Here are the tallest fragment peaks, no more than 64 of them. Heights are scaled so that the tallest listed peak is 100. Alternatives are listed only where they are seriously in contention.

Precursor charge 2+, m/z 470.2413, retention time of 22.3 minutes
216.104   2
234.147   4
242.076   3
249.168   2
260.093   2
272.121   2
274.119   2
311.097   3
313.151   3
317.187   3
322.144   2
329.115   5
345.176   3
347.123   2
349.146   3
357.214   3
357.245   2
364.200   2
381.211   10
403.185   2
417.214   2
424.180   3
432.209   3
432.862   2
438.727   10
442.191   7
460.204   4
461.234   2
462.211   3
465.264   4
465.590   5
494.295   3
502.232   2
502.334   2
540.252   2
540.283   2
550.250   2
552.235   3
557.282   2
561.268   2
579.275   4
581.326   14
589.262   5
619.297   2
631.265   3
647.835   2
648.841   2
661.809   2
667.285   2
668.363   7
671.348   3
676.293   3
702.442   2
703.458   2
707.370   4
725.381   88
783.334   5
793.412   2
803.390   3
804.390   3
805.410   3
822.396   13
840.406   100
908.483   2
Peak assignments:
381.211 → y_3
494.295 → y_4
581.326 → y_5
668.363 → y_6
725.381 → y_7
840.406 → y_8
272.121 → b_3
707.370 → y_7-H2O
822.396 → y_8-H2O
461.234 → p-H2O++
345.176 → GSSI internal
Possible identities: {"VDGSSIFSK": "very strong"}
PTMs: none | Formula: C41H66N10O15 | Theoretical neutral mass: 938.4709 Da | Bond coverage: 6 of 8 | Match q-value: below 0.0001 | Order not shown by the fragments: F7-K9

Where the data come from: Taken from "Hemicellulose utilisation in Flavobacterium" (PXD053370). This one is from Flavobacterium sp. F52. The sample: strain: DSM2064 (UW101); material: whole cells; medium: minimal A medium with xyloglucan. Proteins were digested with trypsin. Data were collected on Orbitrap Fusion.